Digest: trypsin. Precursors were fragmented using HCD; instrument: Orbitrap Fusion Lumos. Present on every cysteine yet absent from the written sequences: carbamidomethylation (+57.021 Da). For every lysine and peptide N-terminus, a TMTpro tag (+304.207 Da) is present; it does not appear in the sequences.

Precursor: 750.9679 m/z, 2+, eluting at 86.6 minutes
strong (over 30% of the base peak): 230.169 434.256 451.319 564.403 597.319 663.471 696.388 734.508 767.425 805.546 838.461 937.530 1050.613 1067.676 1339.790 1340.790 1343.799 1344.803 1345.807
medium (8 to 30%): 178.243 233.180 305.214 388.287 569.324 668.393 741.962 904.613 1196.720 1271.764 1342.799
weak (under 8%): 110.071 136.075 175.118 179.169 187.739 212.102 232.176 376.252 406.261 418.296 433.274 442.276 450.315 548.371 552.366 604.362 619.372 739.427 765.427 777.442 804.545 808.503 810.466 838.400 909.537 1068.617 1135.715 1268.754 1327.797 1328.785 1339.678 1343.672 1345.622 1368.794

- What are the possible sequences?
  EYVAAVLK - 99%

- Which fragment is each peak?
  451.319 y1 | 564.403 y2 | 663.471 y3 | 734.508 y4 | 805.546 y5 | 904.613 y6 | 1067.676 y7 | 434.256 b1 | 597.319 b2 | 696.388 b3 | 767.425 b4 | 838.461 b5 | 937.530 b6 | 1050.613 b7 | 406.261 a1 | 569.324 a2 | 668.393 a3 | 739.427 a4 | 810.466 a5 | 909.537 a6 | 741.962 precursor-H2O++ | 136.075 immonium Y | 305.214 cleaved tag

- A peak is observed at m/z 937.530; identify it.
  m/z 937.530 = b6; the first 6 residues (EYVAAV), charge 1+.

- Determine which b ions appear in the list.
  b1, b2, b3, b4, b5, b6 and b7.